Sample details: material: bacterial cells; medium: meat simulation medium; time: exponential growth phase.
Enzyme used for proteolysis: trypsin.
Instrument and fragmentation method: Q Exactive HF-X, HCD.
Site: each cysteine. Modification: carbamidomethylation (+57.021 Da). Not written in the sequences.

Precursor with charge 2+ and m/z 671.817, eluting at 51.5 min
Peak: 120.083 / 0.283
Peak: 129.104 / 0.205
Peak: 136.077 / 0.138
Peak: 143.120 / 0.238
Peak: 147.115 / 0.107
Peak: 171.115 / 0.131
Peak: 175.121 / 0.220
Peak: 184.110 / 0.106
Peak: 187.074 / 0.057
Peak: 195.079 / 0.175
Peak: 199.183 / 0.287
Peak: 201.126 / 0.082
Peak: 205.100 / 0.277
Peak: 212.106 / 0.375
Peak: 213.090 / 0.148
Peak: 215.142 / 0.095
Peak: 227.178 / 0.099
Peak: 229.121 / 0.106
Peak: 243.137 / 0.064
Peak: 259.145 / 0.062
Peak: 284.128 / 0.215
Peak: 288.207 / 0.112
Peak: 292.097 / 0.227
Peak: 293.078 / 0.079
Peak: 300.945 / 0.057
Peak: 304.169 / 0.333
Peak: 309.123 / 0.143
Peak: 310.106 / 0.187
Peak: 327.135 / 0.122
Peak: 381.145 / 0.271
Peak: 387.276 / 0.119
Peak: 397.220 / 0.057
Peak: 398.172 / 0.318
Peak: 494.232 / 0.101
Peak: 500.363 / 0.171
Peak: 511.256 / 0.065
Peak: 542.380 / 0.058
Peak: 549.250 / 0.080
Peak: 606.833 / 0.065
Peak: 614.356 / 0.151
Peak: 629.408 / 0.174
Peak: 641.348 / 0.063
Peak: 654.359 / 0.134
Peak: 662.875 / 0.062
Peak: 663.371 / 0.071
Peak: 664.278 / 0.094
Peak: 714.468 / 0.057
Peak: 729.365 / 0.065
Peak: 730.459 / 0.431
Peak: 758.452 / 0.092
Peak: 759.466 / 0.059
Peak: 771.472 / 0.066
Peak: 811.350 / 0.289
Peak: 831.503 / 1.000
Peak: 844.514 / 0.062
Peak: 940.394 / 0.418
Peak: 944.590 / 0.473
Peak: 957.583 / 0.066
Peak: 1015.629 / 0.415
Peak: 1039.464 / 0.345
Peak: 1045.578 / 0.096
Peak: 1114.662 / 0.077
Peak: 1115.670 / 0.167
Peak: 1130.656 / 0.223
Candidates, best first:
1. FGVVEFDENMR: confident, 99%
Matched intensity: 21%
Bond coverage: 7 of 10
Precursor neutral mass: 1341.619 Da
Stretches of unproven order: F1-G2, E8-M10
Annotated peaks:
Peak: 120.083 / 0.283 "imm F"
Peak: 129.104 / 0.205 "?"
Peak: 136.077 / 0.138 "?"
Peak: 143.120 / 0.238 "?"
Peak: 147.115 / 0.107 "?"
Peak: 171.115 / 0.131 "?"
Peak: 175.121 / 0.220 "y1+"
Peak: 184.110 / 0.106 "?"
Peak: 187.074 / 0.057 "?"
Peak: 195.079 / 0.175 "?"
Peak: 199.183 / 0.287 "?"
Peak: 201.126 / 0.082 "?"
Peak: 205.100 / 0.277 "b2+"
Peak: 212.106 / 0.375 "?"
Peak: 213.090 / 0.148 "?"
Peak: 215.142 / 0.095 "?"
Peak: 227.178 / 0.099 "?"
Peak: 229.121 / 0.106 "?"
Peak: 243.137 / 0.064 "?"
Peak: 259.145 / 0.062 "?"
Peak: 284.128 / 0.215 "?"
Peak: 288.207 / 0.112 "?"
Peak: 292.097 / 0.227 "?"
Peak: 293.078 / 0.079 "?"
Peak: 300.945 / 0.057 "?"
Peak: 304.169 / 0.333 "b3+"
Peak: 309.123 / 0.143 "?"
Peak: 310.106 / 0.187 "?"
Peak: 327.135 / 0.122 "?"
Peak: 381.145 / 0.271 "?"
Peak: 387.276 / 0.119 "?"
Peak: 397.220 / 0.057 "?"
Peak: 398.172 / 0.318 "?"
Peak: 494.232 / 0.101 "?"
Peak: 500.363 / 0.171 "?"
Peak: 511.256 / 0.065 "?"
Peak: 542.380 / 0.058 "?"
Peak: 549.250 / 0.080 "y4+"
Peak: 606.833 / 0.065 "?"
Peak: 614.356 / 0.151 "?"
Peak: 629.408 / 0.174 "?"
Peak: 641.348 / 0.063 "?"
Peak: 654.359 / 0.134 "?"
Peak: 662.875 / 0.062 "?"
Peak: 663.371 / 0.071 "?"
Peak: 664.278 / 0.094 "y5+"
Peak: 714.468 / 0.057 "?"
Peak: 729.365 / 0.065 "?"
Peak: 730.459 / 0.431 "?"
Peak: 758.452 / 0.092 "?"
Peak: 759.466 / 0.059 "?"
Peak: 771.472 / 0.066 "?"
Peak: 811.350 / 0.289 "y6+"
Peak: 831.503 / 1.000 "?"
Peak: 844.514 / 0.062 "?"
Peak: 940.394 / 0.418 "y7+"
Peak: 944.590 / 0.473 "?"
Peak: 957.583 / 0.066 "?"
Peak: 1015.629 / 0.415 "?"
Peak: 1039.464 / 0.345 "y8+"
Peak: 1045.578 / 0.096 "?"
Peak: 1114.662 / 0.077 "?"
Peak: 1115.670 / 0.167 "?"
Peak: 1130.656 / 0.223 "?"
Likely interfering peptide: NPDALTTEIVLR, charge 2, m/z 671.38; its peaks: b2+ at 212.106, y2+ at 288.207, b3+ at 327.135, y3+ at 387.276, b4+ at 398.172, y4+ at 500.363, b5+ at 511.256, y5+ at 629.408, y6+ at 730.459, y7+ at 831.503, y8+ at 944.590, y9+ at 1015.629, y10+ at 1130.656